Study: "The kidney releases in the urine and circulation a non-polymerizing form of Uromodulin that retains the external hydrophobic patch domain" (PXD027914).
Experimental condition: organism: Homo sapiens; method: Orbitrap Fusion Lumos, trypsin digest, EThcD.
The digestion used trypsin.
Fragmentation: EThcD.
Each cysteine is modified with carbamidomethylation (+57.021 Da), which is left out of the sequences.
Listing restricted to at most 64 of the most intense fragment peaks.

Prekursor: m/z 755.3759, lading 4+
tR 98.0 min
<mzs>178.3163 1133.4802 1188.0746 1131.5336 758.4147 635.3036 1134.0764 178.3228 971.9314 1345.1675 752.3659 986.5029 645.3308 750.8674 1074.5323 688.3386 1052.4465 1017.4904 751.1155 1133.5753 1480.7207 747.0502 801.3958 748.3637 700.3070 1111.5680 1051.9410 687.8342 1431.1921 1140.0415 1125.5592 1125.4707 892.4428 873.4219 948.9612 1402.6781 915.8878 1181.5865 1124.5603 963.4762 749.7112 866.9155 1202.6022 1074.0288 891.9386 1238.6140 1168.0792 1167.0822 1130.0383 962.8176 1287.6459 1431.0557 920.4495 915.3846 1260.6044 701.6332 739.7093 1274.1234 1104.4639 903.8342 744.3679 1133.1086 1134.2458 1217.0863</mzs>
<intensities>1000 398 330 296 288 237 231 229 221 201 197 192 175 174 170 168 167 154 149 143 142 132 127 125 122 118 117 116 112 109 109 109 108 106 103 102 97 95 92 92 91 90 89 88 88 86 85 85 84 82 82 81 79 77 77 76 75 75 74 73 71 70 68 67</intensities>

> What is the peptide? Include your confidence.
#1 GGQGTGLGLAICQGMVGAHGGHISVADGIDGR | fairly high, 90%

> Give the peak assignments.
645.3308 c8, 687.8342 z14++, 688.3386 z14++ iso1, 750.8674 precursor-H2O++++, 751.1155 precursor-NH3++++, 758.4147 c9, 801.3958 z17++, 866.9155 z18++, 873.4219 z9, 891.9386 c19++, 892.4428 c19++ iso1, 920.4495 c20++, 948.9612 c21++, 963.4762 z30+++, 986.5029 z10, 1017.4904 c22++, 1074.0288 c23++, 1074.5323 c23++ iso1, 1131.5336 z23++, 1167.0822 c25++, 1181.5865 z12+H, 1188.0746 z24++, 1202.6022 c26++, 1238.6140 z13+H, 1287.6459 c14, 1345.1675 c29++, 1402.6781 c30++, 1431.1921 c31++

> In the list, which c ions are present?
c8, c9, c14, c19, c20, c21, c22, c23, c25, c26, c29, c30 and c31.

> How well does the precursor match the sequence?
Calculated m/z 755.3713 implies an error of +6.1 ppm.

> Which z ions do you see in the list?
z9, z10, z14, z17, z18, z23, z24 and z30.